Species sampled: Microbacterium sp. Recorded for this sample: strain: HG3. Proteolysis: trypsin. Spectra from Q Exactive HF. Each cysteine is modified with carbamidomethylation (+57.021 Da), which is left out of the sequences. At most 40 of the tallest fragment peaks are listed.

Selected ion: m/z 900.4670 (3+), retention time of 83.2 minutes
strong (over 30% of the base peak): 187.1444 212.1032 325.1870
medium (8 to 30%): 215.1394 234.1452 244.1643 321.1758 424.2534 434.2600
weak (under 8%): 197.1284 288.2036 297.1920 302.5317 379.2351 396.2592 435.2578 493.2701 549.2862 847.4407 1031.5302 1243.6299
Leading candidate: TIPNLVNVSSERAQDDLANLDLSSK (strong)
Molecular formula: C113H191N33O43; Precursor error: +0.7 ppm; Explained intensity: 88%; Order not fixed by the main ion series: T1-I2, P3-L17, A18-L20, S24-K25
Matched peaks: a2 (187.1444), b2-H2O (197.1284), internal PN (212.1032), b2 (215.1394), y2 (234.1452), y3 (321.1758), internal IPN (325.1870), internal PNLV (424.2534), y4 (434.2600), y5 (549.2862), y8 (847.4407)